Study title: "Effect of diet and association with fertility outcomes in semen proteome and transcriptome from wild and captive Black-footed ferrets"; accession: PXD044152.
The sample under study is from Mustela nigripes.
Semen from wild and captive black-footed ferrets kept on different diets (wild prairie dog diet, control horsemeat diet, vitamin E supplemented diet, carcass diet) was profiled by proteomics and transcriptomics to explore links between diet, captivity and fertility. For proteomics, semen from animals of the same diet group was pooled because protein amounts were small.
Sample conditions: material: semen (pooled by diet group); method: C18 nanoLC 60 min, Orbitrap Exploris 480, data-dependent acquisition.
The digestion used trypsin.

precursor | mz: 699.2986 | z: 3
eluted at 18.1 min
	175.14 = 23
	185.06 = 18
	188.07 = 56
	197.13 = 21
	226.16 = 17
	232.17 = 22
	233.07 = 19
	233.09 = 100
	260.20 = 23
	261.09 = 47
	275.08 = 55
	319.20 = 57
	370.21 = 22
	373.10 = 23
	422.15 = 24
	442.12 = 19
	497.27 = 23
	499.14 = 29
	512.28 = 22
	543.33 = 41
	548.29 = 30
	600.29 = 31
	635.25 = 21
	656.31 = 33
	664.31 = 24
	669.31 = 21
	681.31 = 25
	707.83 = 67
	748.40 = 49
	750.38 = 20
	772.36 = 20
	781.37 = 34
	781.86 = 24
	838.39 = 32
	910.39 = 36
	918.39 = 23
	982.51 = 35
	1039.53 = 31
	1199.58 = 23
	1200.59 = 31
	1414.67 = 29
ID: MEC[+57.0215]NFSQC[+57.0215]GPHTVC[+57.0215]QLK - 99%
Modifications: carbamidomethylation on C3, carbamidomethylation on C8 and carbamidomethylation on C14 | Elemental formula: C85H134N26O28S4 | Calculated mass: 2094.8744 Da | Precursor error: -0.2 ppm | Backbone bonds with an ion: 11 of 16 | Protein match: Zonadhesin (ZAN, A0A8U0UYF9) | Position in protein: 1468-1484 | Precursor neutral mass: 2094.874 Da | Residues the ladder does not order: M1-E2, P10-H11, T12-V13, C14-Q15, L16-K17
Fragment matches:
260.20: y2
548.29: y4
748.40: y6
982.51: y8
1039.53: y9
1199.58: y10
600.29: y10++
664.31: y11++
1414.67: y12
707.83: y12++
781.37: y13++
838.39: y14++
918.39: y15++
261.09: b2
772.36: y13-H2O++
233.09: a2
275.08: int(C[+57.0215]N)
422.15: int(C[+57.0215]NF)